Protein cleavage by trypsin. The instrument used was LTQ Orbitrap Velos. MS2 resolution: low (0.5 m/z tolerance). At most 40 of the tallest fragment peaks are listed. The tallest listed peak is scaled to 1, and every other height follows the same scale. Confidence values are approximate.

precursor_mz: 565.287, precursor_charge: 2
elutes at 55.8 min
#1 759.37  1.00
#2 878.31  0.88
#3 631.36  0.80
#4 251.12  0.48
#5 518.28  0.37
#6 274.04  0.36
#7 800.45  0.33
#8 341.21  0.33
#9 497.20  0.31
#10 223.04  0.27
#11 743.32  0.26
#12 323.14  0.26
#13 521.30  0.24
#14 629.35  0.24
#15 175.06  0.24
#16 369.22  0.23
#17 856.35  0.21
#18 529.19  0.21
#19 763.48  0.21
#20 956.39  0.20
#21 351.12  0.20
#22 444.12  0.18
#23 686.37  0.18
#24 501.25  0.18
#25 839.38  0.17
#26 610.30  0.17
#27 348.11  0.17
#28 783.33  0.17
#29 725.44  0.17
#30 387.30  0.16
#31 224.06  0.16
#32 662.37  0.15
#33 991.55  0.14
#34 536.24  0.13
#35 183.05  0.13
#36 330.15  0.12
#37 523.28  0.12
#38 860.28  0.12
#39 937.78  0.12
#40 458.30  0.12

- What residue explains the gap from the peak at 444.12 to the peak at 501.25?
  The gap equals 57.13 and corresponds to glycine (G), which has a residue mass of 57.02.

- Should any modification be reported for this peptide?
  Yes, namely acetylation on the N-terminus.

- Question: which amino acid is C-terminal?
  The residue is arginine (R).

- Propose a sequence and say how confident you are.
  (ac)-SAENGGNAIVR - confident, 99%

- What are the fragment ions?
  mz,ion
175.06,y1
183.05,b2-H2O
274.04,y2
330.15,b3
369.22,y3-H2O
387.30,y3
444.12,b4
458.30,y4
501.25,b5
629.35,y6
686.37,y7
743.32,b8
800.45,y8
839.38,b9-NH3
856.35,b9

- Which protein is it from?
  Alba family protein (CGC20_17395, A0A3Q8I9F4), residues 2 to 12.

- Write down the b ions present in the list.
  b3, b4, b5, b8 and b9.

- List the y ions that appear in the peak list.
  y1, y2, y3, y4, y6, y7 and y8.

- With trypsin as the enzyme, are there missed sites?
  Missed cleavages: none.